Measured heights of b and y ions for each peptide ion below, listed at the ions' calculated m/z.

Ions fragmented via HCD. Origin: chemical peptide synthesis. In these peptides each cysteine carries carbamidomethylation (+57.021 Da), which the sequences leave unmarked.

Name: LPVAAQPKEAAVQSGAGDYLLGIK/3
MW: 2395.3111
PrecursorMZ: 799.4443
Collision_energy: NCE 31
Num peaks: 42
147.113 180 y1
211.144 460 b2
260.197 50 y2
310.213 240 b3
317.218 390 y3
381.250 260 b4
430.302 350 y4
452.287 220 b5
503.290 40 b10^2
503.782 30 y10^2
538.809 80 b11^2
543.386 140 y5
580.345 579 b6
588.343 40 b12^2
652.372 60 b13^2
677.398 20 b7
696.380 90 y14^2
706.450 270 y6
724.399 240 b15^2
821.477 130 y7
845.942 30 b18^2
860.467 40 y17^2
878.498 500 y8
908.994 210 y18^2
927.473 40 b19^2
934.536 30 b9
949.535 200 y9
1005.573 80 b10
1006.557 589 y10
1008.542 120 y20^2
1044.060 120 y21^2
1076.610 270 b11
1093.589 999 y11
1142.121 30 y23^2
1175.678 140 b12
1221.647 220 y12
1303.737 40 b13
1320.716 100 y13
1391.753 50 y14
1462.790 60 y15
1591.833 30 y16
1816.980 30 y18

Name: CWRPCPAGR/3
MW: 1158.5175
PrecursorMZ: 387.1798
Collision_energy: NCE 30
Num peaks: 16
175.119 330 y1
200.619 130 y4^2
232.140 200 y2
252.113 70 b3^2
303.178 290 y3
329.160 60 y6^2
347.117 20 b2
380.655 20 b5^2
400.230 999 y4
407.211 519 y7^2
500.251 539 y8^2
503.218 130 b3
560.261 90 y5
600.271 90 b4
657.314 300 y6
760.302 50 b5

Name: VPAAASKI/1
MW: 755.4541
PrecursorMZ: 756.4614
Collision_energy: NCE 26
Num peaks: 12
197.128 30 b2
260.197 80 y2
268.166 30 b3
339.203 160 b4
347.229 130 y3
410.240 490 b5
418.266 140 y4
489.303 160 y5
497.272 360 b6
560.340 80 y6
625.367 999 b7
657.393 230 y7

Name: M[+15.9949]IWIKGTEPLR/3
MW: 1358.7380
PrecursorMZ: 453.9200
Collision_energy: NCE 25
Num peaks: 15
175.119 73 y1
193.132 91 y3^2
261.127 127 b2
385.256 381 y3
400.735 272 y7^2
447.206 73 b3
457.277 236 y8^2
514.298 73 y4
550.317 999 y9^2
560.290 18 b4
606.859 164 y10^2
615.346 36 y5
672.367 254 y6
800.462 145 y7
913.547 18 y8

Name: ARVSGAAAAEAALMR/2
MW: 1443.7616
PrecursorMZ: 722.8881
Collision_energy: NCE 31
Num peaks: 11
175.119 999 y1
228.146 250 b2
442.733 250 b10^2
478.251 250 b11^2
561.318 500 y5
884.458 500 b10
903.472 250 y9
1026.533 250 b12
1118.562 500 y12
1217.631 500 y13
1270.657 250 b14

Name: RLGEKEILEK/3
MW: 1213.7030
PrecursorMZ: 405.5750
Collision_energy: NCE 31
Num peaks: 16
147.113 769 y1
270.192 170 b2
276.155 370 y2
327.214 380 b3
357.201 490 b6^2
380.234 60 y6^2
389.239 549 y3
413.743 250 b7^2
456.257 999 b4
470.285 80 b8^2
502.324 430 y4
534.806 60 b9^2
584.352 509 b5
631.366 420 y5
713.394 420 b6
826.478 120 b7

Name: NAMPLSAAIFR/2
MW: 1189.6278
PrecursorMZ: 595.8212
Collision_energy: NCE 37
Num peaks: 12
175.119 70 y1
186.087 260 b2
317.128 180 b3
322.187 20 y2
435.271 20 y3
437.761 40 y8^2
506.309 40 y4
577.346 50 y5
664.378 250 y6
777.462 120 y7
874.515 999 y8
1005.555 70 y9